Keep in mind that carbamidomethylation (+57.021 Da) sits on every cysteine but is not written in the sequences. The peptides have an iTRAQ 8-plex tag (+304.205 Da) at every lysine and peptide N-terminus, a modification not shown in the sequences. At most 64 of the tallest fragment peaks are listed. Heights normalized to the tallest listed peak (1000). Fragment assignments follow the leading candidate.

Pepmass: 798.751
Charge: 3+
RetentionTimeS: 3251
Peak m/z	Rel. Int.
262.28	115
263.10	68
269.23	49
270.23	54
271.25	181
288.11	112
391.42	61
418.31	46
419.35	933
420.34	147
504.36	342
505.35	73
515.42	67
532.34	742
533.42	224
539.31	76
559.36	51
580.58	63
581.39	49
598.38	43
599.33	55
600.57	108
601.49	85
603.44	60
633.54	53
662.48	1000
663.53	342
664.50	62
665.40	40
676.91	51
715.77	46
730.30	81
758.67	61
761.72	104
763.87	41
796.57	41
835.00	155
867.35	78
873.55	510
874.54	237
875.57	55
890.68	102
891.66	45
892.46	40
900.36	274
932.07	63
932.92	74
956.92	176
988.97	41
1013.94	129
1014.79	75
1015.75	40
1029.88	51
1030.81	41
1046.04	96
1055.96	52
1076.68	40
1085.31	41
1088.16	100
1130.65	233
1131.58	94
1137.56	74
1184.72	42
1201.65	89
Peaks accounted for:
  662.48 y5
  890.68 y7
  559.36 y9 2+
  761.72 y13 2+
  419.35 b1
  532.34 b2
  873.55 b5
  1130.65 b8
  270.23 y2-H2O
  271.25 y2-NH3
  391.42 a1
  504.36 a2
  420.34 b1 13C
  533.42 b2 13C
  663.53 y5 13C
  874.54 b5 13C
  891.66 y7 13C
  1131.58 b8 13C
Peptide: NIPEDAADM[Oxidation]ARLDFNLIR
Assignment confidence: 0.99
Chemical formula: C96[13C]7H168N29[15N]O33S; Monoisotopic mass: 2393.2316 Da; Matched intensity: 62%; Bonds covered: 7 of 17; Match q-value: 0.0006; Observed mass: 2393.231 Da

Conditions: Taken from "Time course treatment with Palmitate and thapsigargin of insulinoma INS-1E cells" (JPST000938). This one is from Rattus rattus. Enzyme used for proteolysis: trypsin. The fragmentation method was CID, and the measurements were made on LTQ Orbitrap Velos. MS2 resolution: low (0.5 m/z tolerance).